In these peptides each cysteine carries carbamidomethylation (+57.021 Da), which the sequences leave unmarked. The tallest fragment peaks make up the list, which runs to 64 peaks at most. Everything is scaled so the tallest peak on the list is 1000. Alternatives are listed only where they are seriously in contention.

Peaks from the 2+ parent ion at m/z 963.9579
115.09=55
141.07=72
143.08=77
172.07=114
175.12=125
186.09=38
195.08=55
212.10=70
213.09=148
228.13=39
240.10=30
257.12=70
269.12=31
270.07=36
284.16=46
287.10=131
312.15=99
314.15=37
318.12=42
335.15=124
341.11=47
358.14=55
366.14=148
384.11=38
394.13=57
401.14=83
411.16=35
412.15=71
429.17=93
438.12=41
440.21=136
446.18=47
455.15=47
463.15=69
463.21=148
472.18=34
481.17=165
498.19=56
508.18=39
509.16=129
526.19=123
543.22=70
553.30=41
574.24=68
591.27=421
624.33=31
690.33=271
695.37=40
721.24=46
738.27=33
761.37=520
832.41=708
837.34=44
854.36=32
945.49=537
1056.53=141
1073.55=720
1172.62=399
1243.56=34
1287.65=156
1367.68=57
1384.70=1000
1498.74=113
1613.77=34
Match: AANGDNPDVQLAAVQQCR
Probability correct: 99%
Modified residues: only the fixed ones; Elemental formula: C77H127N27O29S; Monoisotopic mass: 1925.9014 Da; Precursor mass error: -0.1 ppm; Explained intensity: 86%; Bond coverage: 16 of 17; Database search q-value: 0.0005; Protein's organism: Spodoptera frugiperda; Precursor neutral mass: 1925.901 Da; Order not fixed by the main ion series: none
Fragment annotation:
115.09=55 <a2>
141.07=72 <unknown>
143.08=77 <b2>
172.07=114 <internal-NG>
175.12=125 <y1>
186.09=38 <internal-AN>
195.08=55 <unknown>
212.10=70 <internal-NP>
213.09=148 <internal-PD>
228.13=39 <internal-VQ>
240.10=30 <b3-NH3>
257.12=70 <b3>
269.12=31 <unknown>
270.07=36 <unknown>
284.16=46 <unknown>
287.10=131 <internal-NGD>
312.15=99 <internal-PDV>
314.15=37 <b4>
318.12=42 <y2-NH3>
335.15=124 <y2>
341.11=47 <unknown>
358.14=55 <internal-ANGD>
366.14=148 <unknown>
384.11=38 <unknown>
394.13=57 <unknown>
401.14=83 <internal-NGDN>
411.16=35 <b5-H2O>
412.15=71 <b5-NH3>
429.17=93 <b5>
438.12=41 <unknown>
440.21=136 <internal-PDVQ>
446.18=47 <y3-NH3>
455.15=47 <unknown>
463.15=69 <unknown>
463.21=148 <y3>
472.18=34 <unknown>
481.17=165 <unknown>
498.19=56 <unknown>
508.18=39 <unknown>
509.16=129 <unknown>
526.19=123 <b6-NH3>
543.22=70 <b6>
553.30=41 <internal-PDVQL>
574.24=68 <y4-NH3>
591.27=421 <y4>
624.33=31 <internal-PDVQLA>
690.33=271 <y5>
695.37=40 <unknown>
721.24=46 <unknown>
738.27=33 <b8-NH3>
761.37=520 <y6>
832.41=708 <y7>
837.34=44 <b9-NH3>
854.36=32 <b9>
945.49=537 <y8>
1056.53=141 <y9-NH3>
1073.55=720 <y9>
1172.62=399 <y10>
1243.56=34 <unknown>
1287.65=156 <y11>
1367.68=57 <y12-NH3>
1384.70=1000 <y12>
1498.74=113 <y13>
1613.77=34 <y14>

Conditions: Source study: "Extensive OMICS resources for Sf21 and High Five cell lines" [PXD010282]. Species listed for the study: Spodoptera frugiperda and Trichoplusia ni. Experimental condition: strain: Sf21; material: cells; extract: tryptic peptides, high pH reversed-phase prefractionated; method: MaxQuant Andromeda peak list, HCD FTMS. Proteins were digested with trypsin. Charge deconvolution was applied to those fragments whose charge was readable.